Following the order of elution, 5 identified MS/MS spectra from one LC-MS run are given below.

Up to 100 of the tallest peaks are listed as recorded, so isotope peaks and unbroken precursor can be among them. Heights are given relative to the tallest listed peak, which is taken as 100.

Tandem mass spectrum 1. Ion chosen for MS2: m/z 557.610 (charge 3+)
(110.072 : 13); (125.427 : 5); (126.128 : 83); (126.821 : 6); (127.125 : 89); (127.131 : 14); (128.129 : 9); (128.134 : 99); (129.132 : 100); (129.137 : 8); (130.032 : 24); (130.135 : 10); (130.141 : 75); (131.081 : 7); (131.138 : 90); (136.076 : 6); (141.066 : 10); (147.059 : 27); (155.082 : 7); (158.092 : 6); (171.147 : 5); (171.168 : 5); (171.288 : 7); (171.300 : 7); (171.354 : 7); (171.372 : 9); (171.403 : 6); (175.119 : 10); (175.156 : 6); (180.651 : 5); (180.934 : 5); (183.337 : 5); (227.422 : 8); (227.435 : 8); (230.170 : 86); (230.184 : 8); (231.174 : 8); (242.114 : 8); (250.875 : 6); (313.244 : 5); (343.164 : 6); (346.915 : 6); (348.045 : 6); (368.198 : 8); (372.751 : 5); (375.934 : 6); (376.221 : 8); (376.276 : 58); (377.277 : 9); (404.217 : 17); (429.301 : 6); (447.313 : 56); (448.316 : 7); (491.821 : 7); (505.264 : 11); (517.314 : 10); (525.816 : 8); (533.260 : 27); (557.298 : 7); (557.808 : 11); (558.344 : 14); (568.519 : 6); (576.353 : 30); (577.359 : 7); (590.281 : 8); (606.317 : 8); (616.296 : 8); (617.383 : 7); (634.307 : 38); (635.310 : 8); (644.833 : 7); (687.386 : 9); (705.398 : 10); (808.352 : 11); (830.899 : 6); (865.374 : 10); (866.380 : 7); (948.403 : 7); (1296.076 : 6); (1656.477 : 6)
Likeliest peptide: [+229.1629]-C[+71.0371]ETC[+71.0371]GTEEAK[+229.1629], 0.90
Neutral mass: 1669.808 Da
Peaks accounted for: [(126.13, "reporter"), (127.13, "reporter"), (127.13, "reporter"), (128.13, "reporter"), (128.13, "reporter"), (129.13, "reporter"), (129.14, "reporter"), (130.14, "reporter"), (130.14, "reporter"), (131.14, "reporter"), (230.17, "tag ion"), (231.17, "tag ion isotope"), (376.22, "a(1)+"), (376.28, "y(1)+"), (377.28, "y(1)+ isotope"), (404.22, "b(1)+"), (429.30, "y(2)-H2O+"), (447.31, "y(2)+"), (448.32, "y(2)+ isotope"), (505.26, "a(2)+"), (533.26, "b(2)+"), (558.34, "y(3)-H2O+"), (576.35, "y(3)+"), (577.36, "y(3)+ isotope"), (606.32, "a(3)+"), (616.30, "b(3)-H2O+"), (634.31, "b(3)+"), (635.31, "b(3)+ isotope"), (687.39, "y(4)-H2O+"), (705.40, "y(4)+"), (808.35, "b(4)+"), (865.37, "b(5)+"), (866.38, "b(5)+ isotope"), (948.40, "b(6)-H2O+")]

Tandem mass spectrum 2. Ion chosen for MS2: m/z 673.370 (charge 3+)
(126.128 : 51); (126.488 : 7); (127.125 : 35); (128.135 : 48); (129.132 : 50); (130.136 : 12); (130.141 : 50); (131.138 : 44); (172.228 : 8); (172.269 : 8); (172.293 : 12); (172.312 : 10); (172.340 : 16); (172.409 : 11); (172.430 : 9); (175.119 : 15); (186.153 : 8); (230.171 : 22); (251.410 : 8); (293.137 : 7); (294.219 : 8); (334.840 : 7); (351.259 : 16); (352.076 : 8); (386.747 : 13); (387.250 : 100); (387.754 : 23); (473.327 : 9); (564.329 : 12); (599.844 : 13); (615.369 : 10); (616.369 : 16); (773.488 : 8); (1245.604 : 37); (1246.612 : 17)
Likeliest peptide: [+229.1629]-K[+229.1629]ADPQEAINC[+71.0371]LMR, 0.90
Neutral mass: 2017.088 Da
Peaks accounted for: [(126.13, "reporter"), (127.13, "reporter"), (128.14, "reporter"), (129.13, "reporter"), (130.14, "reporter"), (130.14, "reporter"), (131.14, "reporter"), (175.12, "y(1)+"), (230.17, "tag ion"), (294.22, "b(1)++"), (387.25, "b(3)++"), (387.75, "b(3)++ isotope"), (564.33, "b(6)++"), (599.84, "b(7)++"), (773.49, "b(3)+"), (1245.60, "y(10)+"), (1246.61, "y(10)+ isotope")]

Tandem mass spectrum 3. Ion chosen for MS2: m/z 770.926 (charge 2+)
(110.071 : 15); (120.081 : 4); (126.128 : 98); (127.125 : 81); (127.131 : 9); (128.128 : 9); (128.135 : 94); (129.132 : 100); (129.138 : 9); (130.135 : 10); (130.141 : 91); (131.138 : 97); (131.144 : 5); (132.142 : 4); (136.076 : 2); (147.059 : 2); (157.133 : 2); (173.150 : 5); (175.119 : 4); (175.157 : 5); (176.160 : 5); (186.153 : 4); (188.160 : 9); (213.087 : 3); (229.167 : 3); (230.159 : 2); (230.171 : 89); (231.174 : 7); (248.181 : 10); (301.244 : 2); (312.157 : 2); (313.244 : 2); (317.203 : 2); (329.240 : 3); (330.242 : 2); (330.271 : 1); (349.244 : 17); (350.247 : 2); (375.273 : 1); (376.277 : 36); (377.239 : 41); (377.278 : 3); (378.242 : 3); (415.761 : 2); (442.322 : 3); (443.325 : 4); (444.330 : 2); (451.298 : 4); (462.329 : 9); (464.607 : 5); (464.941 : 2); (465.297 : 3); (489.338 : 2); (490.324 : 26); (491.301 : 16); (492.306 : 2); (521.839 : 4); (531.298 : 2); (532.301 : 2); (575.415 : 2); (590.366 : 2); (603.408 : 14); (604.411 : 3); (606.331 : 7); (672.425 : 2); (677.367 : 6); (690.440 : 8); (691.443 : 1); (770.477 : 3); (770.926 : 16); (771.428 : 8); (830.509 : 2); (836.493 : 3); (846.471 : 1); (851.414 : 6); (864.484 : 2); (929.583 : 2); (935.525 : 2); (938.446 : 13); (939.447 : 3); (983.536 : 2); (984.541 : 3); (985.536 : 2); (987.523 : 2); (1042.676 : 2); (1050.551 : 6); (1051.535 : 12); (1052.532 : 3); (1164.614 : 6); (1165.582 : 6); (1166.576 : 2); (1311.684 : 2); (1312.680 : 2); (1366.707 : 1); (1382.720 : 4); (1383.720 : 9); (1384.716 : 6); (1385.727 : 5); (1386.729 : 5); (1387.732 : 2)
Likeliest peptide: [+229.1629]-FILSC[+71.0371]ADDK[+229.1629], 0.90
Neutral mass: 1539.837 Da
Peaks accounted for: [(120.08, "imm F"), (126.13, "reporter"), (127.13, "reporter"), (127.13, "reporter"), (128.13, "reporter"), (128.14, "reporter"), (129.13, "reporter"), (129.14, "reporter"), (130.14, "reporter"), (130.14, "reporter"), (131.14, "reporter"), (131.14, "reporter"), (132.14, "reporter isotope"), (230.17, "tag ion"), (231.17, "tag ion isotope"), (349.24, "a(1)+"), (350.25, "a(1)+ isotope"), (376.28, "y(1)+"), (377.24, "b(1)+"), (377.28, "y(1)+ isotope"), (378.24, "b(1)+ isotope"), (462.33, "a(2)+"), (490.32, "b(2)+"), (491.30, "y(2)+"), (492.31, "y(2)+ isotope"), (575.42, "a(3)+"), (603.41, "b(3)+"), (604.41, "b(3)+ isotope"), (606.33, "y(3)+"), (672.43, "b(4)-H2O+"), (677.37, "y(4)+"), (690.44, "b(4)+"), (691.44, "b(4)+ isotope"), (770.93, "p++"), (771.43, "p++ isotope"), (836.49, "a(5)+"), (846.47, "b(5)-H2O+"), (851.41, "y(5)+"), (864.48, "b(5)+"), (935.53, "b(6)+"), (938.45, "y(6)+"), (939.45, "y(6)+ isotope"), (1050.55, "b(7)+"), (1051.54, "y(7)+"), (1052.53, "y(7)+ isotope"), (1164.61, "y(8)+"), (1165.58, "b(8)+"), (1166.58, "b(8)+ isotope")]

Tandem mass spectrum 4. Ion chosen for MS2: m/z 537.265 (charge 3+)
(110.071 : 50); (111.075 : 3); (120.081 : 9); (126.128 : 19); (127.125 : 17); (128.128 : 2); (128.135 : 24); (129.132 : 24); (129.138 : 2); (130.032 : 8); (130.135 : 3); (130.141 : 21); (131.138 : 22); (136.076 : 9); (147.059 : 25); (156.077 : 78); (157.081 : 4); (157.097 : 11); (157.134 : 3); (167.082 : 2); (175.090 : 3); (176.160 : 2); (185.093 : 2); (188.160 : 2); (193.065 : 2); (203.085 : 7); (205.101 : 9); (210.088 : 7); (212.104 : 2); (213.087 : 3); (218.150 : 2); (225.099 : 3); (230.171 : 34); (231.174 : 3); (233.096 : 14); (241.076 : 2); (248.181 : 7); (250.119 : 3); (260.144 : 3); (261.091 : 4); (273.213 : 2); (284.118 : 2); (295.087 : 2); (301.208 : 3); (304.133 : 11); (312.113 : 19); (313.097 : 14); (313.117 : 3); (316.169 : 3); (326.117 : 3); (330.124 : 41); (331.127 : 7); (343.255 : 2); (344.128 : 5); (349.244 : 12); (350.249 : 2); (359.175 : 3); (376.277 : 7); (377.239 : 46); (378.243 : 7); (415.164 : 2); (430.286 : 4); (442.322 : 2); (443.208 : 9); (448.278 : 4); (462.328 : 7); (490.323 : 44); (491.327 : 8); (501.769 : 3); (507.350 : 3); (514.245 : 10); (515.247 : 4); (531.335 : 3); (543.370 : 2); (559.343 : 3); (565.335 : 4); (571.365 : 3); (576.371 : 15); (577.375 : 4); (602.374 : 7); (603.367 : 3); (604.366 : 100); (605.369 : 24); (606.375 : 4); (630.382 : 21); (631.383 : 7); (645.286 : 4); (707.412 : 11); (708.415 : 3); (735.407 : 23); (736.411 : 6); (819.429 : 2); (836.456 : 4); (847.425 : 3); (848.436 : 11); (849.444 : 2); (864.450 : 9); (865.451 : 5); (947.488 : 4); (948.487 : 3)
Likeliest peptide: [+229.1629]-FLNMETMALC[+71.0371]H, 0.90
Neutral mass: 1608.773 Da
Peaks accounted for: [(110.07, "imm H"), (111.08, "imm H isotope"), (120.08, "imm F"), (126.13, "reporter"), (127.13, "reporter"), (128.13, "reporter"), (128.14, "reporter"), (129.13, "reporter"), (129.14, "reporter"), (130.14, "reporter"), (130.14, "reporter"), (131.14, "reporter"), (156.08, "y(1)+"), (157.08, "y(1)+ isotope"), (175.09, "int MA-CO"), (203.09, "int MA"), (205.10, "int TM-CO"), (230.17, "tag ion"), (231.17, "tag ion isotope"), (233.10, "int TM"), (261.09, "int ME"), (304.13, "int TMA"), (312.11, "y(2)-H2O+"), (313.12, "y(2)-H2O+ isotope"), (316.17, "int MAL"), (330.12, "y(2)+"), (331.13, "y(2)+ isotope"), (349.24, "a(1)+"), (350.25, "a(1)+ isotope"), (359.18, "int LNM"), (377.24, "b(1)+"), (378.24, "b(1)+ isotope"), (443.21, "y(3)+"), (462.33, "a(2)+"), (490.32, "b(2)+"), (491.33, "b(2)+ isotope"), (514.25, "y(4)+"), (515.25, "y(4)+ isotope"), (576.37, "a(3)+"), (577.38, "a(3)+ isotope"), (604.37, "b(3)+"), (605.37, "b(3)+ isotope"), (606.38, "b(3)+ 2nd isotope"), (645.29, "y(5)+"), (707.41, "a(4)+"), (708.42, "a(4)+ isotope"), (735.41, "b(4)+"), (736.41, "b(4)+ isotope"), (836.46, "a(5)+"), (847.43, "b(5)-NH3+"), (864.45, "b(5)+"), (865.45, "b(5)+ isotope"), (947.49, "b(6)-H2O+"), (948.49, "b(6)-H2O+ isotope")]

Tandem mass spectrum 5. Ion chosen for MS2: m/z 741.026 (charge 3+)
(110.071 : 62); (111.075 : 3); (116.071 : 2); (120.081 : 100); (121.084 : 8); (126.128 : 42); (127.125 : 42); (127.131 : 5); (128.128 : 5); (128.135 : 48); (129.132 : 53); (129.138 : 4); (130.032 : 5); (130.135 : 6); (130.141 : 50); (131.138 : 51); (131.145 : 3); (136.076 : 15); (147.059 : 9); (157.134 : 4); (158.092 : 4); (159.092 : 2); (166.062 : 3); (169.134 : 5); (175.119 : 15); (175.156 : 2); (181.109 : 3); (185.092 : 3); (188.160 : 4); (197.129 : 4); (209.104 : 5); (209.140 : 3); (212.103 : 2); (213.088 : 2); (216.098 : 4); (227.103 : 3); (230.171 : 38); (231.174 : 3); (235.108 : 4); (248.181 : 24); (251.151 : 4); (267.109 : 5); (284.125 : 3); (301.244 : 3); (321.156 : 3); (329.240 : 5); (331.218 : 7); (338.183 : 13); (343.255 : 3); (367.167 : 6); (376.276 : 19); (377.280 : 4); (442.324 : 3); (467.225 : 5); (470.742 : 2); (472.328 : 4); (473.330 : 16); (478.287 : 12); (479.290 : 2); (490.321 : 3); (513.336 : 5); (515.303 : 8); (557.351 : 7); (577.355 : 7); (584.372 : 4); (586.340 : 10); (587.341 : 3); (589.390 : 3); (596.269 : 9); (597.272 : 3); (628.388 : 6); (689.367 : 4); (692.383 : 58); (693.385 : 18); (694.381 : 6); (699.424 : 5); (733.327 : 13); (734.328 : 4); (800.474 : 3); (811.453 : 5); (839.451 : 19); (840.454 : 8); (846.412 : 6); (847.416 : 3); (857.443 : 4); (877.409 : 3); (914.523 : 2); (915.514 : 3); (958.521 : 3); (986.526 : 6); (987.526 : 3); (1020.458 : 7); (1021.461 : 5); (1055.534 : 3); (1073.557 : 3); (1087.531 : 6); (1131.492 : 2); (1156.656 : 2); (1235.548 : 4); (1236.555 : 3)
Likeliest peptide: [+229.1629]-TFVDFFSQC[+71.0371]LHEEYR, 0.90
Neutral mass: 2220.056 Da
Peaks accounted for: [(110.07, "imm H"), (111.08, "imm H isotope"), (120.08, "imm F"), (121.08, "imm F isotope"), (126.13, "reporter"), (127.13, "reporter"), (127.13, "reporter"), (128.13, "reporter"), (128.14, "reporter"), (129.13, "reporter"), (129.14, "reporter"), (130.14, "reporter"), (130.14, "reporter"), (131.14, "reporter"), (131.15, "reporter"), (136.08, "imm Y"), (158.09, "y(1)-NH3+"), (175.12, "y(1)+"), (216.10, "int SQ"), (230.17, "tag ion"), (231.17, "tag ion isotope"), (235.11, "int FS"), (251.15, "int LH"), (267.11, "int HE"), (321.16, "y(2)-NH3+"), (331.22, "b(1)+"), (338.18, "y(2)+"), (367.17, "y(5)++"), (467.23, "y(3)+"), (478.29, "b(2)+"), (479.29, "b(2)+ isotope"), (577.36, "b(3)+"), (596.27, "y(4)+"), (597.27, "y(4)+ isotope"), (692.38, "b(4)+"), (693.39, "b(4)+ isotope"), (733.33, "y(5)+"), (734.33, "y(5)+ isotope"), (811.45, "a(5)+"), (839.45, "b(5)+"), (840.45, "b(5)+ isotope"), (846.41, "y(6)+"), (847.42, "y(6)+ isotope"), (958.52, "a(6)+"), (986.53, "b(6)+"), (987.53, "b(6)+ isotope"), (1020.46, "y(7)+"), (1021.46, "y(7)+ isotope"), (1055.53, "b(7)-H2O+"), (1073.56, "b(7)+"), (1131.49, "y(8)-NH3+"), (1235.55, "y(9)+"), (1236.56, "y(9)+ isotope")]

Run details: Sampled organism(s): Homo sapiens. The study asks how homozygous knockout of HBB in the human erythroid progenitor cell line HUDEP2 leads to up-regulation of HBG1/2 (fetal globin). Wild-type and HBB-knockout cells (three biological replicates each) were compared by ATAC-seq, RNA-seq, TMT-labelled proteomics and TiO2-enriched phosphoproteomics. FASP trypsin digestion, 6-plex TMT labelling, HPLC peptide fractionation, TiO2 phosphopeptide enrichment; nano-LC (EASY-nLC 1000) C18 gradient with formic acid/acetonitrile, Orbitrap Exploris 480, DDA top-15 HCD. Sample conditions: strain: HUDEP2; material: cells; mixed conditions: wild type and HBB knockout. Digestion enzyme: trypsin. MS2 fragmentation method: HCD.